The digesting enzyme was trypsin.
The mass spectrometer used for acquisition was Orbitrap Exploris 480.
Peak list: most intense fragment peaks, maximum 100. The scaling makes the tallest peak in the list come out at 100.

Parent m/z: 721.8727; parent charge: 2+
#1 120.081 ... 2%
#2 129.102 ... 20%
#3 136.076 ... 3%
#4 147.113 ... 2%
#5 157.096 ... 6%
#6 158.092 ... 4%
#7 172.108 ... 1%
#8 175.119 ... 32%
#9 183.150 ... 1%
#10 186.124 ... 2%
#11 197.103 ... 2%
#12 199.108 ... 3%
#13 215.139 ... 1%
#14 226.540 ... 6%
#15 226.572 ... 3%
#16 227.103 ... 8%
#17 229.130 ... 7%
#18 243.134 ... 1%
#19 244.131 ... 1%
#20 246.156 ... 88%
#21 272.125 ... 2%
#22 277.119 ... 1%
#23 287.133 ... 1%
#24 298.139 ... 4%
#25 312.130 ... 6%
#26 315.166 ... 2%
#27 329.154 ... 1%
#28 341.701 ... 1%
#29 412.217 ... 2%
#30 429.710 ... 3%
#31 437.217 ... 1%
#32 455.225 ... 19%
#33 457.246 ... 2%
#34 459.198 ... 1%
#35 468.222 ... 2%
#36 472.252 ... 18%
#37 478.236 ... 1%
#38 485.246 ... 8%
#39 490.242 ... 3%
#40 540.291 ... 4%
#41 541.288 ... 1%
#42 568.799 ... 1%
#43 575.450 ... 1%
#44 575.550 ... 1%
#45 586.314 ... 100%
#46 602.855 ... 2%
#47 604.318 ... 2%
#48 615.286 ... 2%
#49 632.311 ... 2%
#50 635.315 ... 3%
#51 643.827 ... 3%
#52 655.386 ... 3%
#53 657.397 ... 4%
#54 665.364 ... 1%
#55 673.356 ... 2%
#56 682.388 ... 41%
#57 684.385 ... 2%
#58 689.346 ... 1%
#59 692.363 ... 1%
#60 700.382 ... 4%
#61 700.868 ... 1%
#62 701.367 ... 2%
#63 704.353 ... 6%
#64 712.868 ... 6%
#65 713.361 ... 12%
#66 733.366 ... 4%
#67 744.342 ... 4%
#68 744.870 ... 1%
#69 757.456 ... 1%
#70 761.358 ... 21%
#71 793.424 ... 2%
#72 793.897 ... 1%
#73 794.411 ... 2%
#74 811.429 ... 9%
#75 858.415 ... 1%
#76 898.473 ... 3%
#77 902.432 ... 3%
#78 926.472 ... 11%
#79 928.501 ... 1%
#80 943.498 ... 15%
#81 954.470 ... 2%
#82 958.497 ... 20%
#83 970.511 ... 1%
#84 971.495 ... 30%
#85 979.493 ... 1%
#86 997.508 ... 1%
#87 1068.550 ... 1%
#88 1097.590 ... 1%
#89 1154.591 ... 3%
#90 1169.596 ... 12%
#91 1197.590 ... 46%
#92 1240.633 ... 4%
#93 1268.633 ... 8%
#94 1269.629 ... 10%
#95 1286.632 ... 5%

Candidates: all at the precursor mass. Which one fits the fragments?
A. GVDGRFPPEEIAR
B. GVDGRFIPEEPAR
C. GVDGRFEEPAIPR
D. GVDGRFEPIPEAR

The answer is D, GVDGRFEPIPEAR.

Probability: 0.99
Ion assignments:
- y1, 175.119
- y2, 246.156
- y4, 472.252
- y6, 682.388
- y6^2, 341.701
- y7, 811.429
- y8, 958.497
- y10^2, 586.314
- y11, 1286.632
- y11^2, 643.827
- b2, 157.096
- b3, 272.125
- b5, 485.246
- b6, 632.311
- b7, 761.358
- b8, 858.415
- b8^2, 429.710
- b9, 971.495
- b10, 1068.550
- b11, 1197.590
- b12, 1268.633
- y1-NH3, 158.092
- y2-NH3, 229.130
- y4-NH3, 455.225
- y6-NH3, 665.364
- y7-H2O, 793.424
- y7-NH3, 794.411
- y10-NH3, 1154.591
- y11-NH3, 1269.629
- y11-NH3^2, 635.315
- b5-NH3, 468.222
- b6-NH3, 615.286
- b9-NH3, 954.470
- a2, 129.102
- a3, 244.131
- a6, 604.318
- a7, 733.366
- a9, 943.498
- a11, 1169.596
- a12, 1240.633
- precursor-H2O^2, 712.868
- precursor-NH3^2, 713.361
- EP-CO internal, 199.108
- EP internal, 227.103
- FE internal, 277.119
- PEA internal, 298.139
- GRFE internal, 490.242
- Imm-F, 120.081